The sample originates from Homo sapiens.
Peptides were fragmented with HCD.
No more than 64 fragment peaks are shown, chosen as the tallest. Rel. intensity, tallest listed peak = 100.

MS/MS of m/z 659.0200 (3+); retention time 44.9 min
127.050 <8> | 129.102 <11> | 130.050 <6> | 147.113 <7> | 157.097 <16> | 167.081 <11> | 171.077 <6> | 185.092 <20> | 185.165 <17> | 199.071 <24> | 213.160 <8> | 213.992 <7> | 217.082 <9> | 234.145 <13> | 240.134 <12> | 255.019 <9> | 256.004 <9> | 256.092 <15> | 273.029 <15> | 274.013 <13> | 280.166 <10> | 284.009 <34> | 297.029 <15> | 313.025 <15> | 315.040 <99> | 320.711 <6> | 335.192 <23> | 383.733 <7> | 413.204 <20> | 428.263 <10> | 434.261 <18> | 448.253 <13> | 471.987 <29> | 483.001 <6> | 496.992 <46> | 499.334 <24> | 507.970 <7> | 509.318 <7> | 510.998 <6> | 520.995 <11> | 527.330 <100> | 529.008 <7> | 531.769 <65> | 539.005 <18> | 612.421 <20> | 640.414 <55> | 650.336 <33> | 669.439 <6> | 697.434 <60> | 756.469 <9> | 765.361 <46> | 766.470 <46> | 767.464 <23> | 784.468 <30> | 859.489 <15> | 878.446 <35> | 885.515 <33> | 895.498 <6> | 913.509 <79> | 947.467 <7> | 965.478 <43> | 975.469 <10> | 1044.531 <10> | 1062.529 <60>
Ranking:
* RLASVLGSEPSLDSEVTSK: 0.99
PTMs: none
Elemental formula: C83H143N23O32
Calculated mass: 1974.0269 Da
Error: +5.7 ppm
Matched intensity: 65%
Bond coverage: 14 of 18
Source protein: Dipeptidyl peptidase 3 (DPP3, Q9NY33)
Location: 215-233
Observed mass: 1974.038 Da
Order taken from the database: R1-S4, S14-E15
Marked peaks:
ion	m/z
b5+	527.330
b9+	913.509
y10++	531.769
b7+	697.434
y10+	1062.529
b6+	640.414
y7+	765.361
y9+	965.478
y8+	878.446
a9+	885.515
y6+	650.336
b8+	784.468
internal-SE-H2O	199.071
a5+	499.334
y3+	335.192
a6+	612.421
internal-PSLD	413.204
internal-PS	185.092
y4+	434.261
internal-VL-CO	185.165
internal-PS-CO	157.097
y2+	234.145
b9-H2O++	448.253
internal-PS-H2O	167.081
y1-H2O+	129.102
b4+	428.263
internal-SE	217.082
a8+	756.469
internal-VL	213.160
y1+	147.113
y9-H2O+	947.467
b5-H2O+	509.318
b8-H2O++	383.733
b9-H2O+	895.498
a7+	669.439
b6++	320.711